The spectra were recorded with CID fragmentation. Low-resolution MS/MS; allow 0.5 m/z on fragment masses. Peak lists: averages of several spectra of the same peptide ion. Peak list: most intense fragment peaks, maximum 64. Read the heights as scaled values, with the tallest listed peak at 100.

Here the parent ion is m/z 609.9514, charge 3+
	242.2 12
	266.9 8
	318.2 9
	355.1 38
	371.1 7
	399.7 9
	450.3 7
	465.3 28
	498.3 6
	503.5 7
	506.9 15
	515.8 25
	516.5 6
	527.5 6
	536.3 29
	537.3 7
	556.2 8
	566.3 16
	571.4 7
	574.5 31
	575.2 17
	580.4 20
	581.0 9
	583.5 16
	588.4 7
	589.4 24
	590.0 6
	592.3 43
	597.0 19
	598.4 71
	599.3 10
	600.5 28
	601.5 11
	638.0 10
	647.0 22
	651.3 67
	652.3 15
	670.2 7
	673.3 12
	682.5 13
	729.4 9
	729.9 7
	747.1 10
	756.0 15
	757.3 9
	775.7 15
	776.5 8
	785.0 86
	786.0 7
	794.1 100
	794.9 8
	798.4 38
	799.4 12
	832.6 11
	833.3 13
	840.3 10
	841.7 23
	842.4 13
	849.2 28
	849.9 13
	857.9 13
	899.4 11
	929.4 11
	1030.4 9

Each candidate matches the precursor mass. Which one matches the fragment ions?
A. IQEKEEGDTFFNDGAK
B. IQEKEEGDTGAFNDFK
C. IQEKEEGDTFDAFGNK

C.

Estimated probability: 99%
Ions assigned:
  242.2 b2
  318.2 y3
  371.1 b3
  399.7 y7++
  450.3 y8++
  465.3 y4
  506.9 b9-H2O++
  515.8 b9++
  536.3 y5 or y10++
  580.4 b10-H2O++
  589.4 b10++
  638.0 b11-H2O++
  647.0 b11++
  651.3 y6
  652.3 y6 M+1
  682.5 b12++
  729.4 y13++ or a6
  756.0 b13++
  757.3 b6
  794.1 y14++
  798.4 y7
  799.4 y7 M+1
  832.6 b15-H2O++
  841.7 b15++
  857.9 y15++
  899.4 y8
  929.4 b8
  1030.4 b9